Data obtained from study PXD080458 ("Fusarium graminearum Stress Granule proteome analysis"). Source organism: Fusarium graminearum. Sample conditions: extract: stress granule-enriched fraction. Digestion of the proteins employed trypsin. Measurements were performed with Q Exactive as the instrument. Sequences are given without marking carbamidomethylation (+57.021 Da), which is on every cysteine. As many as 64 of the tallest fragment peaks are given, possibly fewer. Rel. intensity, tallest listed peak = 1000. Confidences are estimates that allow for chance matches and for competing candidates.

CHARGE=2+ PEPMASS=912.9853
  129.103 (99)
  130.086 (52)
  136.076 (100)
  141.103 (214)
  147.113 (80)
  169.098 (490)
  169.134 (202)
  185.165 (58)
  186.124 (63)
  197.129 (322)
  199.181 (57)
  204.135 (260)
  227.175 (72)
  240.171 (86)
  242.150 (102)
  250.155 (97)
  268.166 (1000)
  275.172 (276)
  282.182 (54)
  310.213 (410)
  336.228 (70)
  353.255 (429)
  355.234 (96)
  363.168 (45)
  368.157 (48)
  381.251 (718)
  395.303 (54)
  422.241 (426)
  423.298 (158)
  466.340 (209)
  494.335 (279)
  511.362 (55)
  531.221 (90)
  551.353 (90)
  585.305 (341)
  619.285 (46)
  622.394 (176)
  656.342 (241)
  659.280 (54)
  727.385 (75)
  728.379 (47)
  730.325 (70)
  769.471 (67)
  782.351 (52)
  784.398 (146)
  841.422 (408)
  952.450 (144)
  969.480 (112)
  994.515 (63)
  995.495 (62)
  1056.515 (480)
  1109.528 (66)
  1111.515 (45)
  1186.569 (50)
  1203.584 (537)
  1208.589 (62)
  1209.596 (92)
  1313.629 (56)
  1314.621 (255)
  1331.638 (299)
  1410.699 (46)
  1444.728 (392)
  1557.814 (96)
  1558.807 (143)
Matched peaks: 147.113 [y1 +K], 204.135 [y2 +G], 275.172 [y3 +A], 422.241 [y4 +F], 585.305 [y5 +Y], 656.342 [y6 +A], 727.385 [y7 +A], 784.398 [y8 +G], 841.422 [y9 +G], 969.480 [y10 +Q], 1056.515 [y11 +S], 1203.584 [y12 +F], 1331.638 [y13 +Q], 1444.728 [y14 +L], 1557.814 [y15 +I], 169.098 [b2 +AP], 268.166 [b3 +V], 381.251 [b4 +I], 494.335 [b5 +L], 622.394 [b6 +Q], 129.103 [y1-H2O], 130.086 [y1-NH3], 186.124 [y2-H2O], 952.450 [y10-NH3], 1313.629 [y13-H2O], 1314.621 [y13-NH3], 250.155 [b3-H2O], 141.103 [a2], 240.171 [a3], 353.255 [a4], 466.340 [a5], 169.134 [PV-CO internal], 197.129 [PV internal], 199.181 [IL-CO internal], 227.175 [IL internal], 242.150 [LQ internal], 310.213 [PVI internal], 355.234 [ILQ internal], 363.168 [QFS internal], 423.298 [PVIL internal], 551.353 [PVILQ internal], 136.076 [imm Y], 1558.807 [y15 13C]
Proposed peptide: APVILQFSQGGAAYFAGK
Probability: 99%
PTMs: none | Molecular formula: C86H129N21O23 | Precursor mass error: -0.5 ppm | Explained intensity: 89% | Bond coverage: 16 of 17 | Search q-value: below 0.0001 | Taxon: Gibberella zeae | Neutral mass: 1823.956 Da | Residues the ladder does not order: A1-P2